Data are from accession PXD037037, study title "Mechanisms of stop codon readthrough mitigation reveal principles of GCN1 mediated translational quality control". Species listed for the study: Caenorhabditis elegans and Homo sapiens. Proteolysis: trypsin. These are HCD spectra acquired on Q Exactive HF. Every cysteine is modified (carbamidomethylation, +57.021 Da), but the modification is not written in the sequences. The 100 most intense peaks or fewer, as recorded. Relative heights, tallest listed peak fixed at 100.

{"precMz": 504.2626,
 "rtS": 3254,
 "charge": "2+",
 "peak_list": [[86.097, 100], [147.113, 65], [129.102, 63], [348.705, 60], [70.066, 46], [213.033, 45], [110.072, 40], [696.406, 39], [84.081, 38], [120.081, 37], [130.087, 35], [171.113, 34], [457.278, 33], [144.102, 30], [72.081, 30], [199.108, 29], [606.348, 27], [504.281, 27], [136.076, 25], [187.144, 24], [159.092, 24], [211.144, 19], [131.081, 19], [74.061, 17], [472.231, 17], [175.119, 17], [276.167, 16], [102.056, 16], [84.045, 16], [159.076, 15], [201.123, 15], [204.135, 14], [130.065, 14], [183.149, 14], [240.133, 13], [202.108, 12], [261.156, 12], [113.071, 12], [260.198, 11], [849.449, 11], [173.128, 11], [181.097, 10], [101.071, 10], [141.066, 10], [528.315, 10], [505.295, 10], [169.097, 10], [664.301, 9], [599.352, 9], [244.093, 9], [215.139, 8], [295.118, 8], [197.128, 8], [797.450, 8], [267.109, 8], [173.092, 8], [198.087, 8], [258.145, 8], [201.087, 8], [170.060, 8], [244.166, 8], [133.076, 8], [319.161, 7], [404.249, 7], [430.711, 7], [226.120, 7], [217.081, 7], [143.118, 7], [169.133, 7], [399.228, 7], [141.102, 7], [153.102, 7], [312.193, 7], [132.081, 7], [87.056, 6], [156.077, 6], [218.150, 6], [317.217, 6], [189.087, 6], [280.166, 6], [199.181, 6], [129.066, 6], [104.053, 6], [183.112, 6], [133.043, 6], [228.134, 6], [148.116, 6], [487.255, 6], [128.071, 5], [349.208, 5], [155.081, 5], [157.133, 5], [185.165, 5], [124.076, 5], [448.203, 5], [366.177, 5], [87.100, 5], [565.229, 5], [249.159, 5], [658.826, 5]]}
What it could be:
1) GTGWTTSGLK | near certain, 99%
PTMs: none
Molecular formula: C44H70N12O15
Calculated monoisotopic mass: 1006.5084 Da
Matched intensity: 31%
Protein: Nsp1_C domain-containing protein (npp-11, O01576)
Organism: Caenorhabditis elegans
Measured neutral mass: 1006.511 Da
Order not shown by the fragments: G1-T2, G3-W4
Annotation: 147.113 -> y1, 260.198 -> y2, 317.217 -> y3, 404.249 -> y4, 606.348 -> y6, 849.449 -> y8, 159.076 -> b2, 129.102 -> y1-H2O, 130.087 -> y1-NH3, 141.066 -> b2-H2O, 198.087 -> b3-H2O, 131.081 -> a2, 240.133 -> internal SGL-H2O, 258.145 -> internal SGL, 74.061 -> T immonium, 84.081 -> K-NH3 immonium, 86.097 -> L/I immonium, 159.092 -> W immonium, 87.100 -> L/I immonium isotope, 148.116 -> y1 isotope